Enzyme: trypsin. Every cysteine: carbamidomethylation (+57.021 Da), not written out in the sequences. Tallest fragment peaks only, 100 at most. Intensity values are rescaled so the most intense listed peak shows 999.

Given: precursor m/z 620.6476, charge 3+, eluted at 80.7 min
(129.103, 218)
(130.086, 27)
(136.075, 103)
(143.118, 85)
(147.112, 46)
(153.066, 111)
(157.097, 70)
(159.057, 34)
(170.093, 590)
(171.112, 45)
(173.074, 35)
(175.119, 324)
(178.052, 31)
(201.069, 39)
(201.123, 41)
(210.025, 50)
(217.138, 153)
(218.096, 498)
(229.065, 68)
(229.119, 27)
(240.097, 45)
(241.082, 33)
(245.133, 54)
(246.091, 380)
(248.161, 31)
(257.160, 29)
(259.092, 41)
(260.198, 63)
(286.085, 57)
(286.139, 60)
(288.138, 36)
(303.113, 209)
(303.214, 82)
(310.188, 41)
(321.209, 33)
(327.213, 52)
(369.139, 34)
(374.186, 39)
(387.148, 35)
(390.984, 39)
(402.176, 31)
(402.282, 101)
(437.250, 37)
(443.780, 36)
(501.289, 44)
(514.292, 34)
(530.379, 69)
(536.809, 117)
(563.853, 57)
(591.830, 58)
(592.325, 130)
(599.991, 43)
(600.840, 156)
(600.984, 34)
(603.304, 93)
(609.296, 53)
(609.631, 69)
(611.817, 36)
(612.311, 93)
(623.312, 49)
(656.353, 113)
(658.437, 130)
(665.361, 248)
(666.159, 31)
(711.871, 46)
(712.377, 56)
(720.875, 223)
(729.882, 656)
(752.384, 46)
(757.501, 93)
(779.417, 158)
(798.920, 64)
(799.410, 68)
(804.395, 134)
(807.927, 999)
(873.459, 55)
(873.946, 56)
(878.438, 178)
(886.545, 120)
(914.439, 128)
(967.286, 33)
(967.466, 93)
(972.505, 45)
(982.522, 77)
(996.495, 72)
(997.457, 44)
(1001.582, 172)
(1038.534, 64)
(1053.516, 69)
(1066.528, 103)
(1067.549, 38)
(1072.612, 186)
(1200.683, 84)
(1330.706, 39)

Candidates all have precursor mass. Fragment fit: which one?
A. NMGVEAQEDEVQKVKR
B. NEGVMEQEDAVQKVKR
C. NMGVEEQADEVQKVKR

(C)
b and y ion matches: 18 for A, 12 for B and 22 for C.

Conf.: 99%
Interpreted peaks: 175.119 = y1; 303.214 = y2; 402.282 = y3; 530.379 = y4; 658.437 = y5; 757.501 = y6; 886.545 = y7; 443.780 = y7++; 1001.582 = y8; 501.289 = y8++; 1072.612 = y9; 536.809 = y9++; 1200.683 = y10; 600.840 = y10++; 665.361 = y11++; 729.882 = y12++; 779.417 = y13++; 807.927 = y14++; 873.459 = y15++; 246.091 = b2; 303.113 = b3; 402.176 = b4; 321.209 = y5-NH3++; 591.830 = y10-H2O++; 592.325 = y10-NH3++; 656.353 = y11-H2O++; 720.875 = y12-H2O++; 798.920 = y14-H2O++; 799.410 = y14-NH3++; 229.065 = b2-NH3; 286.085 = b3-NH3; 218.096 = a2; 374.186 = a4; 129.103 = internal GV-CO; 157.097 = internal GV; 201.123 = internal VE-CO; 229.119 = internal VE; 241.082 = internal EE-H2O; 257.160 = internal QK; 259.092 = internal EE; 286.139 = internal GVE; 288.138 = internal MGV